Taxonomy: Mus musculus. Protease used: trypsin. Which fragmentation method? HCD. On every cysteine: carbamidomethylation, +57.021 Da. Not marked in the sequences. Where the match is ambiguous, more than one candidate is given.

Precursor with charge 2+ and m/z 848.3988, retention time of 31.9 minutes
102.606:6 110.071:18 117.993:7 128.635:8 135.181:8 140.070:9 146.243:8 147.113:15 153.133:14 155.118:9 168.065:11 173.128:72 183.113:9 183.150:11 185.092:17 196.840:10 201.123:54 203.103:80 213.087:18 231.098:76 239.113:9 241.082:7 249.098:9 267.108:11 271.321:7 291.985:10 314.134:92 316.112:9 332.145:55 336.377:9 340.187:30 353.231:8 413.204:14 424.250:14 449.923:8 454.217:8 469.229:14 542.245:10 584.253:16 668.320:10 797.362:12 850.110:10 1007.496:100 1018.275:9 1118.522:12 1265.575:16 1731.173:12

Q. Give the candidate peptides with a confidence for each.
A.
#1 TETVEEPLEEDEAAK[Label:13C(6)] (confidence 0.99)

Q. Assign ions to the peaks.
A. 153.133 [y1], 424.250 [y4], 668.320 [y6], 797.362 [y7], 1007.496 [y9], 1265.575 [y11], 231.098 [b2], 332.145 [b3], 1118.522 [y10-H2O], 213.087 [b2-H2O], 314.134 [b3-H2O], 413.204 [b4-H2O], 542.245 [b5-H2O], 203.103 [a2], 173.128 [internal-TV-CO], 183.113 [internal-TV-H2O], 201.123 [internal-TV], 316.112 [internal-DEA], 340.187 [internal-EPL], 469.229 [internal-EEPL], 584.253 [internal-PLEED]

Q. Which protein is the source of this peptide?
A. Endoplasmin (Hsp90b1, P08113), residues 286 to 300.

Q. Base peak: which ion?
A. The signal at m/z 1007.496 corresponds to y9, namely the last 9 residues (PLEEDEAAK), charge 1+.